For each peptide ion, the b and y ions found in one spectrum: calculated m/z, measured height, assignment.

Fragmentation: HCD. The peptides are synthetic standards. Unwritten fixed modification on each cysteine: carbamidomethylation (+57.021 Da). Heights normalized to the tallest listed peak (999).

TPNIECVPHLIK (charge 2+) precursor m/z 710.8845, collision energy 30
995.534 | 999 "y8"
607.393 | 859 "y5"
660.361 | 729 "y11^2"
524.748 | 519 "b9^2"
199.108 | 420 "b2"
866.492 | 410 "y7"
581.290 | 360 "b10^2"
1222.661 | 360 "y10"
1108.618 | 350 "y9"
313.151 | 310 "b3"
426.235 | 280 "b4"
147.113 | 260 "y1"
260.197 | 220 "y2"
373.281 | 170 "y3"
814.376 | 160 "b7"
706.461 | 140 "y6"
555.277 | 120 "b5"
611.834 | 120 "y10^2"
637.832 | 120 "b11^2"
1048.488 | 80 "b9"
1161.572 | 80 "b10"
510.340 | 60 "y4"
715.308 | 60 "b6"
554.813 | 20 "y9^2"

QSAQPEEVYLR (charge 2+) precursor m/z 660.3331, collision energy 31
905.473 | 999 "y7"
287.135 | 180 "b3"
1104.568 | 140 "y9"
453.240 | 110 "y7^2"
216.098 | 90 "b2"
679.377 | 90 "y5"
1033.531 | 90 "y8"
451.266 | 70 "y3"
550.335 | 70 "y4"
175.119 | 60 "y1"
808.420 | 50 "y6"
1191.600 | 50 "y10"
415.194 | 30 "b4"
288.203 | 20 "y2"

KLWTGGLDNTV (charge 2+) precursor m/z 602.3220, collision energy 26
543.783 | 999 "b10^2"
985.510 | 799 "b9"
871.467 | 500 "b8"
219.134 | 450 "y2"
756.440 | 400 "b7"
1086.558 | 400 "b10"
428.266 | 340 "b3"
529.313 | 240 "b4"
118.086 | 220 "y1"
242.186 | 170 "b2"
643.356 | 120 "b6"
776.378 | 120 "y8"
493.259 | 100 "b9^2"
586.335 | 90 "b5"
962.458 | 70 "y9"
675.331 | 60 "y7"
333.177 | 30 "y3"
436.237 | 30 "b8^2"
618.309 | 30 "y6"
448.204 | 20 "y4"
561.288 | 10 "y5"

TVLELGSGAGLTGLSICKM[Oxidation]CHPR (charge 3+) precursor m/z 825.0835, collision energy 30
959.458 | 999 "y18^2"
201.123 | 509 "b2"
1016.000 | 480 "y19^2"
887.431 | 300 "y16^2"
1137.064 | 290 "y21^2"
1080.522 | 280 "y20^2"
930.948 | 250 "y17^2"
443.250 | 200 "b4"
314.207 | 150 "b3"
823.402 | 150 "y14^2"
272.172 | 110 "y2"
175.119 | 100 "y1"
858.921 | 90 "y15^2"
1204.538 | 80 "y9"
738.349 | 70 "y12^2"
687.826 | 60 "y11^2"
1374.644 | 60 "y11"
828.446 | 40 "b9"

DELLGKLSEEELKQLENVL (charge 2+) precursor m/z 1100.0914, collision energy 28
1034.544 | 999 "b18^2"
358.161 | 652 "b3"
985.010 | 391 "b17^2"
769.445 | 304 "b7"
985.520 | 304 "b9"
245.077 | 261 "b2"
471.245 | 261 "b4"
927.988 | 261 "b16^2"
843.493 | 217 "y7"
856.477 | 174 "b8"
528.266 | 130 "b5"
715.398 | 130 "y6"
806.925 | 130 "b14^2"
863.467 | 130 "b15^2"
864.973 | 130 "y15^2"
921.515 | 130 "y16^2"
978.057 | 130 "y17^2"
1042.578 | 130 "y18^2"
587.340 | 87 "y5"
656.361 | 87 "b6"
836.462 | 87 "y14^2"
956.578 | 87 "y8"
1114.563 | 87 "b10"
1243.605 | 87 "b11"
1356.689 | 87 "b12"
474.256 | 43 "y4"
1085.620 | 43 "y9"